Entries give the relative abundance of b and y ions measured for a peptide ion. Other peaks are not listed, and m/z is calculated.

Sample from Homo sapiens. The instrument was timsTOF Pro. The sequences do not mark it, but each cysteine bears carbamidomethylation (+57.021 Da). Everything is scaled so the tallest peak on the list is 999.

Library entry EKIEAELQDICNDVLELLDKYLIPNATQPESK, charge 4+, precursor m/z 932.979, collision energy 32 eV
380.695 / 298 y7^2
460.240 / 143 y4
486.243 / 999 y9^2
542.785 / 180 y10^2
571.309 / 113 b5
585.306 / 168 b10^2
689.346 / 193 y6
700.351 / 38 b6
760.384 / 306 y7
829.391 / 243 b14^2
858.962 / 193 y15^2
874.427 / 84 y8
915.504 / 92 y16^2
971.479 / 353 y9
980.025 / 92 y17^2
1006.996 / 155 b17^2
1036.567 / 122 y18^2
1056.521 / 176 b9
1084.563 / 143 y10
1143.615 / 88 y20^2
1185.099 / 155 b20^2
1266.630 / 164 b21^2
1323.173 / 277 b22^2
1379.715 / 243 b23^2

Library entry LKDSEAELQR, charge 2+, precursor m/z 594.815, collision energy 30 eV
242.186 / 121 b2
303.178 / 345 y2
357.213 / 527 b3
416.262 / 478 y3
545.304 / 327 y4
573.288 / 351 b5
616.341 / 975 y5
644.325 / 363 b6
745.384 / 702 y6
773.368 / 73 b7
832.416 / 490 y7
886.452 / 164 b8
947.443 / 999 y8
1014.510 / 115 b9
1075.538 / 67 y9

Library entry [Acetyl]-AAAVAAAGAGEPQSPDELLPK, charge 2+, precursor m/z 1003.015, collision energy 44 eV
244.166 / 381 y2
256.129 / 412 b3
355.198 / 656 b4
357.250 / 350 y3
426.235 / 887 b5
470.334 / 275 y4
497.272 / 918 b6
568.309 / 805 b7
599.376 / 175 y5
625.330 / 524 b8
696.367 / 674 b9
753.389 / 362 b10
811.456 / 362 y7
882.432 / 362 b11
898.488 / 262 y8
1026.547 / 150 y9
1123.599 / 999 y10
1194.575 / 131 b14
1252.642 / 250 y11
1309.663 / 381 y12
1380.701 / 187 y13
1437.722 / 150 y14
1508.759 / 75 y15
1579.796 / 287 y16
1650.833 / 287 y17

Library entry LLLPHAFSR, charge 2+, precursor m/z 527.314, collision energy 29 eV
409.219 / 860 y3
480.257 / 860 y4
617.315 / 166 y5
714.368 / 999 y6
827.452 / 444 y7

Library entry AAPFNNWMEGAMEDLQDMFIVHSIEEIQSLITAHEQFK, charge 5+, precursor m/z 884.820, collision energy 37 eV
344.674 / 448 y5^2
387.203 / 177 b4
422.240 / 84 y3
430.717 / 999 y7^2
501.246 / 607 b5
551.282 / 467 y4
688.341 / 93 y5
759.378 / 457 y6
860.426 / 784 y7
1503.659 / 626 b26^2

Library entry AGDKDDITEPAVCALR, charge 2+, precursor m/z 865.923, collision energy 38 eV
288.203 / 376 y2
359.240 / 391 y3
487.215 / 478 b5
519.271 / 145 y4
602.242 / 695 b6
715.326 / 145 b7
786.429 / 695 y7
816.373 / 376 b8
915.472 / 912 y8
945.416 / 550 b9
1016.519 / 405 y9
1129.603 / 652 y10
1244.630 / 999 y11

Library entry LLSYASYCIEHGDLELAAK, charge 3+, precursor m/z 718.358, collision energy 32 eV
289.187 / 100 y3
402.271 / 639 y4
635.340 / 340 b6
644.398 / 629 y6
803.383 / 310 y14^2
838.901 / 350 y15^2
953.505 / 330 y9
963.949 / 999 y17^2
1082.548 / 190 y10

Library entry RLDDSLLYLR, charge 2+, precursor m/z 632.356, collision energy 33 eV
385.219 / 397 b3
500.246 / 423 b4
587.278 / 172 b5
677.434 / 351 y5
700.362 / 324 b6
764.466 / 999 y6
879.493 / 251 y7
976.510 / 331 b8
1089.594 / 126 b9
1107.604 / 245 y9

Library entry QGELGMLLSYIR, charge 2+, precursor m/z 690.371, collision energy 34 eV
315.130 / 805 b3
428.214 / 125 b4
451.266 / 319 y3
485.235 / 416 b5
538.298 / 999 y4
616.276 / 278 b6
651.382 / 444 y5
764.466 / 347 y6
842.444 / 180 b8
895.507 / 153 y7
952.528 / 694 y8
1065.613 / 597 y9
1194.655 / 486 y10
1251.677 / 597 y11

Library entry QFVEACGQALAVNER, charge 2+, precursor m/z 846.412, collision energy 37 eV
375.203 / 554 b3
418.204 / 98 y3
517.273 / 304 y4
575.282 / 521 b5
588.310 / 966 y5
701.394 / 999 y6
735.313 / 445 b6
772.431 / 98 y7
792.334 / 478 b7
1104.514 / 326 b10
1117.542 / 98 y10
1188.579 / 109 y11
1274.620 / 217 b12